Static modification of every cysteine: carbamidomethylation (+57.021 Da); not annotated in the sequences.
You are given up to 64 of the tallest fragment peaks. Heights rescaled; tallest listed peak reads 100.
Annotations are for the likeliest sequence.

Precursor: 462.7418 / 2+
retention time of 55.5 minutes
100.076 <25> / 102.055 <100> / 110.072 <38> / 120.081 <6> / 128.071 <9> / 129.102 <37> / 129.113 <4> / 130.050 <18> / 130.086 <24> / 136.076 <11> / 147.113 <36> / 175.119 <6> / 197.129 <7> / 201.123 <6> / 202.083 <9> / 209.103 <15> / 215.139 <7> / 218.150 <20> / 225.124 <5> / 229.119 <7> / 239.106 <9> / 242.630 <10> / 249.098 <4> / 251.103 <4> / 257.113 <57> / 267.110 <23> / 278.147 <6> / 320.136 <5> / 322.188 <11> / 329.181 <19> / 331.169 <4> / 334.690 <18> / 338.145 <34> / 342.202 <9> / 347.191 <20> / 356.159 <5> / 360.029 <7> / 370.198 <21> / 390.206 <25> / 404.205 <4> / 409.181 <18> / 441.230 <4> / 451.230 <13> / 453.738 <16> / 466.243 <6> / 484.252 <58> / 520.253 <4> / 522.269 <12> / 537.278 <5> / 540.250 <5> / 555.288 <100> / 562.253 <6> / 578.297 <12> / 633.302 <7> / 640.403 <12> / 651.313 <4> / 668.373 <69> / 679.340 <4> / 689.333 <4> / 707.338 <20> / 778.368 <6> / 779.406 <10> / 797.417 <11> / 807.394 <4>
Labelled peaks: 147.113 y1 | 218.150 y2 | 347.191 y3 | 484.252 y4 | 242.630 y4^2 | 555.288 y5 | 278.147 y5^2 | 668.373 y6 | 334.690 y6^2 | 797.417 y7 | 128.071 b1 | 257.113 b2 | 370.198 b3 | 441.230 b4 | 578.297 b5 | 707.338 b6 | 778.368 b7 | 129.102 y1-H2O | 130.086 y1-NH3 | 201.123 y2-NH3 | 329.181 y3-H2O | 466.243 y4-H2O | 537.278 y5-H2O | 779.406 y7-H2O | 390.206 y7-H2O^2 | 689.333 b6-H2O | 100.076 a1 | 229.119 a2 | 342.202 a3 | 679.340 a6 | 453.738 prec-H2O^2 | 209.103 internal AH | 249.098 internal HE-H2O | 267.110 internal HE | 320.136 internal AHE-H2O | 322.188 internal LAH | 338.145 internal AHE | 409.181 internal AHEA | 451.230 internal ELAH | 102.055 E immonium | 110.072 H immonium
Putative peptide: [Formyl]-VELAHEAK
Confidence in the match: strong, 90%
Calculated mass: 923.4712 Da
Observed mass: 923.469 Da
Residues the ladder does not order: none

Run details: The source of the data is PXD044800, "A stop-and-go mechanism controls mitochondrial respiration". The analysed material came from Saccharomyces cerevisiae. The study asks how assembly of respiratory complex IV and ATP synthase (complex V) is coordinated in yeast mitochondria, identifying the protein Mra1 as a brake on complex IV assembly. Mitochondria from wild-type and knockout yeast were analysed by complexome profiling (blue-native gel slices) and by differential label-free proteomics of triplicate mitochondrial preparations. Sample details: material: mitochondria. The digest was prepared with trypsin. Measurements were performed with Orbitrap Exploris 480 as the instrument.